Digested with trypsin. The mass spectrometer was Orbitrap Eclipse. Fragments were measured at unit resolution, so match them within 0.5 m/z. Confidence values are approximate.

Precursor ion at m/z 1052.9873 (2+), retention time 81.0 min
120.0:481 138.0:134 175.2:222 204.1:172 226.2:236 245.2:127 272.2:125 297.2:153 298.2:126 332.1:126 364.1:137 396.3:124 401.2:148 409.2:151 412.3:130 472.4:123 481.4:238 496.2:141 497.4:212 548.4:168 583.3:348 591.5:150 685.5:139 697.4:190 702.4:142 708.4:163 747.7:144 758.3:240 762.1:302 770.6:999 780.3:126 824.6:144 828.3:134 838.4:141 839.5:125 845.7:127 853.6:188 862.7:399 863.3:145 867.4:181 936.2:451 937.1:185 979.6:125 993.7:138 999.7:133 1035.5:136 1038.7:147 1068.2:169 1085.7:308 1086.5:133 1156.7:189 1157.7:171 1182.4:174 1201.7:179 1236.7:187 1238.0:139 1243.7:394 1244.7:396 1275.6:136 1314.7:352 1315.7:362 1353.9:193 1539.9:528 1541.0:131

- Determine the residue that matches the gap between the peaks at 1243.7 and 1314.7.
  The two peaks differ by 71.0; this matches alanine (A), residue mass 71.0.

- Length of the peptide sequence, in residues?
  It contains 20 residues.

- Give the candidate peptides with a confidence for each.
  {"FSFPSPQASASC(cam)AALSSFDK": 0.99}

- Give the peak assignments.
  m/z 245.2: y2-NH3
m/z 409.2: y3
m/z 548.4: b5-H2O
m/z 583.3: y5
m/z 770.6: y15++
m/z 838.4: y8
m/z 862.7: b8 or y17++
m/z 936.2: y18++
m/z 979.6: y19++
m/z 1085.7: y10
m/z 1086.5: y10 13C
m/z 1156.7: y11
m/z 1157.7: y11 13C
m/z 1243.7: y12
m/z 1314.7: y13
m/z 1315.7: y13 13C
m/z 1539.9: y15
m/z 1541.0: y15 13C

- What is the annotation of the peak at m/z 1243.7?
  m/z 1243.7 = y12; the last 12 residues (SASCAALSSFDK), charge 1+.